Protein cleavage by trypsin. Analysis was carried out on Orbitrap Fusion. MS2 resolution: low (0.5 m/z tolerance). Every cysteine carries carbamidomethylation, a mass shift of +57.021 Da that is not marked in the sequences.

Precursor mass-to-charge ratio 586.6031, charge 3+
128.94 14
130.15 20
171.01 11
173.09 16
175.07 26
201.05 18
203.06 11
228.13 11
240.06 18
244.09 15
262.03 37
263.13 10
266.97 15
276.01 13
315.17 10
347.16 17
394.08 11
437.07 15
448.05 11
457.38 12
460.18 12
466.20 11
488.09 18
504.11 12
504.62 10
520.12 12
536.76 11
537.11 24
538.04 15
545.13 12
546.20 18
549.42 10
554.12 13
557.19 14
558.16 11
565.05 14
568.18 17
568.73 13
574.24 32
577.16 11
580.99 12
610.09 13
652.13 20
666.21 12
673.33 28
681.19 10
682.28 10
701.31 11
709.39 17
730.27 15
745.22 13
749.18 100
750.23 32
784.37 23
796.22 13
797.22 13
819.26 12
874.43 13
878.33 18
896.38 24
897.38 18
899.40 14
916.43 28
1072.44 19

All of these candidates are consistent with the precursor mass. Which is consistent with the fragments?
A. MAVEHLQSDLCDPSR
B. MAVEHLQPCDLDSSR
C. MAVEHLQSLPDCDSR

Option C, MAVEHLQSLPDCDSR. Number of matched b and y ions: 7 for A, 8 for B and 10 for C.

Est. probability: 99%
Ion assignments:
ion	m/z
y1	175.07
b2	203.06
y2-H2O	244.09
y2	262.03
y4-NH3	520.12
y4	537.11
b5	568.18
y5	652.13
b6	681.19
y6	749.18
y6 13C	750.23
b8-H2O	878.33
b8	896.38